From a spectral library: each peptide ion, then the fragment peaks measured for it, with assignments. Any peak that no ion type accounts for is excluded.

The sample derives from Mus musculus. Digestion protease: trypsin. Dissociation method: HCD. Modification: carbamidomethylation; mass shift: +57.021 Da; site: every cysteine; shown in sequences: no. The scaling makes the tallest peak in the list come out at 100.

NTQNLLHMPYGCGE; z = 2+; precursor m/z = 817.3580
- 101.071 / 44% (Q immonium)
- 102.055 / 8% (E immonium)
- 104.053 / 5% (M immonium)
- 110.071 / 20% (H immonium)
- 130.050 / 12% (y1-H2O)
- 133.043 / 37% (C(cam) immonium)
- 136.076 / 6% (Y immonium)
- 148.060 / 15% (y1)
- 187.071 / 12% (y2-H2O)
- 188.103 / 38% (a2)
- 190.064 / 11% (int(GC-CO))
- 198.087 / 13% (b2-H2O)
- 205.082 / 37% (y2)
- 215.114 / 5% (int(QN-CO))
- 216.098 / 29% (b2)
- 218.059 / 61% (int(GC))
- 230.114 / 8% (int(TQ))
- 233.129 / 11% (int(PY-CO))
- 243.109 / 9% (int(QN))
- 251.151 / 5% (int(LH))
- 261.124 / 7% (int(PY))
- 269.106 / 10% (int(HM))
- 275.081 / 11% (int(GCG))
- 318.145 / 8% (int(PYG))
- 326.146 / 15% (b3-H2O)
- 327.131 / 7% (b3-NH3)
- 344.157 / 15% (b3)
- 347.102 / 11% (y3-H2O)
- 356.193 / 4% (int(QNL))
- 364.235 / 8% (int(LLH))
- 365.113 / 39% (y3)
- 381.123 / 6% (int(YGC))
- 382.191 / 11% (int(LHM))
- 392.165 / 4% (int(MPY))
- 404.124 / 5% (y4-H2O)
- 411.218 / 4% (b7++)
- 422.135 / 16% (y4)
- 441.173 / 9% (b4-NH3)
- 458.200 / 16% (b4)
- 476.738 / 4% (b8++)
- 478.177 / 8% (int(PYGC))
- 478.278 / 12% (int(NLLH))
- 495.275 / 4% (int(LLHM))
- 529.222 / 6% (int(HMPY))
- 535.198 / 5% (int(PYGCG))
- 553.274 / 4% (b5-H2O)
- 554.257 / 10% (b5-NH3)
- 571.284 / 23% (b5)
- 585.199 / 10% (y5)
- 664.241 / 5% (y6-H2O)
- 666.358 / 6% (b6-H2O)
- 667.341 / 8% (b6-NH3)
- 682.251 / 100% (y6)
- 684.369 / 8% (b6)
- 793.431 / 11% (a7)
- 803.420 / 6% (b7-H2O)
- 804.400 / 13% (b7-NH3)
- 813.292 / 31% (y7)
- 821.427 / 35% (b7)
- 924.473 / 12% (a8)
- 934.455 / 7% (b8-H2O)
- 935.440 / 21% (b8-NH3)
- 950.350 / 24% (y8)
- 952.467 / 48% (b8)
- 1049.521 / 5% (b9)
- 1063.433 / 17% (y9)
- 1176.516 / 9% (y10)
- 1184.588 / 5% (a10)
- 1212.583 / 13% (b10)
- 1269.606 / 13% (b11)
- 1290.562 / 20% (y11)
- 1401.598 / 9% (y12-NH3)
Estimated probability: 0.99

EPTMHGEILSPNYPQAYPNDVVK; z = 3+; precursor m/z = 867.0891
- 101.071 / 6% (Q immonium)
- 110.071 / 8% (H immonium)
- 129.102 / 18% (y1-H2O)
- 130.086 / 7% (y1-NH3)
- 136.076 / 58% (Y immonium)
- 147.113 / 15% (y1)
- 157.097 / 3% (int(SP-CO))
- 167.081 / 7% (int(SP-H2O))
- 184.108 / 9% (int(PN-CO))
- 185.092 / 5% (int(SP))
- 198.124 / 8% (int(PQ-CO))
- 212.103 / 53% (int(PN))
- 226.118 / 29% (int(PQ))
- 246.181 / 8% (y2)
- 297.156 / 20% (int(PQA))
- 299.135 / 9% (int(SPN))
- 310.140 / 3% (b3-H2O)
- 327.130 / 14% (int(PND))
- 345.249 / 4% (y3)
- 375.166 / 16% (int(PNY))
- 426.198 / 14% (int(PNDV))
- 460.219 / 13% (int(YPQA))
- 460.278 / 4% (y4)
- 462.198 / 6% (int(SPNY))
- 490.193 / 3% (int(YPND))
- 508.264 / 3% (y9-H2O++)
- 525.267 / 8% (int(PNDVV))
- 539.255 / 4% (b10-H2O++)
- 557.282 / 8% (y10-NH3++)
- 565.795 / 47% (y10++)
- 568.255 / 3% (a5)
- 578.239 / 11% (b5-H2O)
- 587.781 / 3% (b11-H2O++)
- 596.250 / 5% (b5)
- 635.260 / 3% (b6-H2O)
- 647.327 / 8% (y11++)
- 653.270 / 5% (b6)
- 653.809 / 3% (b12++)
- 671.372 / 78% (y6)
- 726.334 / 7% (b13-H2O++)
- 752.876 / 6% (y13++)
- 764.303 / 26% (b7-H2O)
- 782.314 / 13% (b7)
- 834.436 / 34% (y7)
- 877.387 / 26% (b8-H2O)
- 895.397 / 14% (b8)
- 905.472 / 45% (y8)
- 990.471 / 22% (b9-H2O)
- 1008.482 / 20% (b9)
- 1016.505 / 12% (y9-NH3)
- 1033.530 / 16% (y9)
- 1067.520 / 3% (a10)
- 1077.503 / 35% (b10-H2O)
- 1095.513 / 29% (b10)
- 1113.565 / 3% (y10-NH3)
- 1130.583 / 100% (y10)
- 1288.598 / 12% (b12-H2O)
- 1293.649 / 5% (y11)
- 1306.610 / 18% (b12)
- 1407.684 / 3% (y12)
- 1441.680 / 5% (a13)
- 1442.677 / 5% (a13 isotope)
- 1451.660 / 7% (b13-H2O)
- 1469.672 / 14% (b13)
- 1504.744 / 3% (y13)
Estimated probability: 0.99